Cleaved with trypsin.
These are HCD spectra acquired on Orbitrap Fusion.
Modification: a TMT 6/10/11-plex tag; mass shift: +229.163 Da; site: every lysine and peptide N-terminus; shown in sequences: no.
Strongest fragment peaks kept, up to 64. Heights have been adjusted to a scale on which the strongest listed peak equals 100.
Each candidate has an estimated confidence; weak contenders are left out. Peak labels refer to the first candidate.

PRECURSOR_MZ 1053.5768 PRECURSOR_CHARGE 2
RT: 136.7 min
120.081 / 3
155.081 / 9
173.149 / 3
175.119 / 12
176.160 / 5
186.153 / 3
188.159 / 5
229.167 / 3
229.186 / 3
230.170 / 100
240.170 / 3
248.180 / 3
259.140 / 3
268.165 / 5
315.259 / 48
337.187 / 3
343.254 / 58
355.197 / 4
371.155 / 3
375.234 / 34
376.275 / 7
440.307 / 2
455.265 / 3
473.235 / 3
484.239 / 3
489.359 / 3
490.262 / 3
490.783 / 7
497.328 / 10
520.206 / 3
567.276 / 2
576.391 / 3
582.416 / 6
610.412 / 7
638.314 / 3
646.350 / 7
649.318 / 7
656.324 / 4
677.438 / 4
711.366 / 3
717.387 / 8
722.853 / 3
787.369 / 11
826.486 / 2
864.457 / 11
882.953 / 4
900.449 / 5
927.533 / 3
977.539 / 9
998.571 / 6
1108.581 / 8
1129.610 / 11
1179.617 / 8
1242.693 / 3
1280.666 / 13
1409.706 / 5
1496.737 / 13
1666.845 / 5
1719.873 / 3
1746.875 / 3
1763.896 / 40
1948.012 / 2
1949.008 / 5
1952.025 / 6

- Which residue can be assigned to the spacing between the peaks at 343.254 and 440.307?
  The gap comes to 97.053. The residue that fits is proline (P), residue mass 97.053.

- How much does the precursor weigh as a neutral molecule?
  2105.139 Da; that is (m/z − 1.00728) times 2.

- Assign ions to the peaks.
  120.08 → imm F
155.08 → PG internal
175.12 → y1
230.17 → tag ion
259.14 → y2-NH3
268.17 → PGI internal
315.26 → a1
343.25 → b1
355.20 → PGIS internal
375.23 → y3
440.31 → b2
473.24 → y4-NH3
484.24 → PGISE internal
490.26 → y4
497.33 → b3
582.42 → a4
610.41 → b4
646.35 → y6
717.39 → y7
826.49 → b6
864.46 → y8
927.53 → b7
977.54 → y9
998.57 → b8
1108.58 → y10
1129.61 → b9
1179.62 → y11
1242.69 → b10
1280.67 → y12
1409.71 → y13
1496.74 → y14
1666.85 → y16
1746.88 → y17-NH3
1763.90 → y17

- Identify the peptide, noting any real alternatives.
  LPGISETAMIFAGVDVTR
Assignment confidence: 0.99